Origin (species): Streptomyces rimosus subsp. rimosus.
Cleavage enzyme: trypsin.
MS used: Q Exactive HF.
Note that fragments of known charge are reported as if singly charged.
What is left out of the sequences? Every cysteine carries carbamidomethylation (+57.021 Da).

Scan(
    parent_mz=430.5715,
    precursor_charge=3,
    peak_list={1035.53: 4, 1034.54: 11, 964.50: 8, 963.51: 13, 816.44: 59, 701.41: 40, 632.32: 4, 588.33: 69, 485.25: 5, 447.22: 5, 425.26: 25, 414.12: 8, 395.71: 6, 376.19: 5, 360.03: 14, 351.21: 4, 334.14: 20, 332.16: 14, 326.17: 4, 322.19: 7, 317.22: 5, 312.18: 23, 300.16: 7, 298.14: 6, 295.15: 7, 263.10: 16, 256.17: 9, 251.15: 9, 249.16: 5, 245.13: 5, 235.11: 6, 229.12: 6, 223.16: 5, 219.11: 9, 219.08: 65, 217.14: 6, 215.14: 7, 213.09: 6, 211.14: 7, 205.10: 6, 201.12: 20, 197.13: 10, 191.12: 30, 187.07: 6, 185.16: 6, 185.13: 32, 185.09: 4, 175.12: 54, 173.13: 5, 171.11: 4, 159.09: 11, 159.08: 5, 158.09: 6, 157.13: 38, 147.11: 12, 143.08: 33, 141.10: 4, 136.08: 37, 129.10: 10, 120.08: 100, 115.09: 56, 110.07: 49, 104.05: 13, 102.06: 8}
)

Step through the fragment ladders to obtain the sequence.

Taking the precursor at m/z 430.5715 with its charge of 3+, we get a neutral mass of 1288.693 Da.

y ions: C-terminus first, starting mass water plus a proton (19.018):
y1 175.12: +156.10 = R
y2 312.18: +137.06 = H
y3 425.26: +113.08 = L/I
y4 588.33: +163.07 = Y
y5 701.41: +113.08 = L/I
y6 816.44: +115.03 = D
y7 963.51: +147.07 = F
y8 1034.54: +71.03 = A
From: last y ion; to: whole peptide (MH+); difference: 255.16 = maybe R + V; order not shown

In the b series, reading runs from the N-terminus and begins at a proton (1.007):
b2 143.08: +142.07 = perhaps A + A
b3 256.17: +113.09 = L/I

So far the sequence reads <gap 142.07>LAFDLYLHR, with masses in place of the unread parts. Each L may be isoleucine.

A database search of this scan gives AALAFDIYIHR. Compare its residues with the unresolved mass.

142.07 = AA (calculated 142.074)
The whole peptide comes to 1288.693 Da, against 1288.693 measured.

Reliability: firm
Peak annotations: 110.07 = immonium H, 115.09 = a(2), 120.08 = immonium F, 136.08 = immonium Y, 143.08 = b(2), 157.13 = int(AL-CO), 158.09 = y(1)-NH3, 175.12 = y(1), 185.13 = int(AL), 191.12 = int(AF-CO), 201.12 = int(DI-CO), 219.11 = int(AF), 229.12 = int(DI), 235.11 = int(FD-CO), 256.17 = b(3), 263.10 = int(FD), 295.15 = y(2)-NH3, 312.18 = y(2), 334.14 = int(AFD), 351.21 = y(5)²⁺, 376.19 = int(FDI), 425.26 = y(3), 447.22 = int(LAFD), 588.33 = y(4), 701.41 = y(5), 816.44 = y(6), 963.51 = y(7), 1034.54 = y(8)